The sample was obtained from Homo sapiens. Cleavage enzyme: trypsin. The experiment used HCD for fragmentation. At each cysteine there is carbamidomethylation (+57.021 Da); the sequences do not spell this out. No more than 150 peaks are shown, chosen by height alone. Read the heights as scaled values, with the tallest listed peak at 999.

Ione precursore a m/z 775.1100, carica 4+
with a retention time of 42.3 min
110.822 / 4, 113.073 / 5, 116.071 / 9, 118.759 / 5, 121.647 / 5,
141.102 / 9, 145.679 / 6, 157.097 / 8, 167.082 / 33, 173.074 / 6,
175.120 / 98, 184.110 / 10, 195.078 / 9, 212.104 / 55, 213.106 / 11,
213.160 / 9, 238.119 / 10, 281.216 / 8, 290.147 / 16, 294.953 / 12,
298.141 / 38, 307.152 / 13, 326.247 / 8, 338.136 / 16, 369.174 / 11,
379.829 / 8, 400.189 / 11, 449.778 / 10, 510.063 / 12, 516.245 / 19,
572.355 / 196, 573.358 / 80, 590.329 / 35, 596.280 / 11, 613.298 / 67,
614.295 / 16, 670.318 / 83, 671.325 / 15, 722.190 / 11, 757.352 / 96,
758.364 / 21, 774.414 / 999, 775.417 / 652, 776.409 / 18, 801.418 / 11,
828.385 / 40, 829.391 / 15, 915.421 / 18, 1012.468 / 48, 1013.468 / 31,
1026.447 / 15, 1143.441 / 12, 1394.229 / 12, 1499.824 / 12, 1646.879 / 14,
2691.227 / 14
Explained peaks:
- 175.12: y1 +R
- 290.15: y2 +D
- 516.25: y4 +PE
- 613.30: y5 +P
- 307.15: y5++
- 670.32: y6 +G
- 757.35: y7 +S
- 828.39: y8 +A
- 915.42: y9 +S
- 1012.47: y10 +P
- 338.14: b3-H2O
- 184.11: internal-PN-CO
- 212.10: internal-PN
- 298.14: internal-EPA
- 213.11: internal-PN isotope
- 671.33: y6 isotope
- 829.39: y8 isotope
- 1013.47: y10 isotope
Rank 1: EEPAEAEEDRQPGPPLGAPNPSASGPPEDR picked at isotope +1 (confidence 0.60) or EEPAEAEEDRQPGPPLGAPN(+0.98)PSASGPPEDR (confidence 0.20) or EEPAEAEEDRQ(+0.98)PGPPLGAPNPSASGPPEDR (confidence 0.10)